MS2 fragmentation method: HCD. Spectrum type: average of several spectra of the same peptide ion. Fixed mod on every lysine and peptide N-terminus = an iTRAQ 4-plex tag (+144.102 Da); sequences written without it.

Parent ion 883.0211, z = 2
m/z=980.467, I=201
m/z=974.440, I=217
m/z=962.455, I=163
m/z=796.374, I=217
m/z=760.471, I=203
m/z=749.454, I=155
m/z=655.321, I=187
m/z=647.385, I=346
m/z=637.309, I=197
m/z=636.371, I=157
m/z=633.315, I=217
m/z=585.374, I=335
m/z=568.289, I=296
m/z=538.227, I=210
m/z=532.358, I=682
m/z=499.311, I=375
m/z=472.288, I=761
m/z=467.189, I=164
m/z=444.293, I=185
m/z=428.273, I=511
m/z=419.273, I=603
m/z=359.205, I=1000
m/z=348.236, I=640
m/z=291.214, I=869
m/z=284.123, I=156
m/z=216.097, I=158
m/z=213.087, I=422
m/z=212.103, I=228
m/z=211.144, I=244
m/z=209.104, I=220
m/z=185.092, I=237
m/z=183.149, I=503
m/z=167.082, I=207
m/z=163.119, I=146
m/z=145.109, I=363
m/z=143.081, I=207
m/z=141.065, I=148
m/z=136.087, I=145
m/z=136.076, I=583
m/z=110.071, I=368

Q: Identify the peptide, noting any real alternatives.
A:
#1 VDLISGYILDIAGK: high

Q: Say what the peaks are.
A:
136.076,Imm-Y
145.109,intact tag
291.214,y1
348.236,y2
359.205,b2
419.273,y3
428.273,y7-H2O++
444.293,a3
472.288,b3
532.358,y4
585.374,b4
647.385,y5
760.471,y6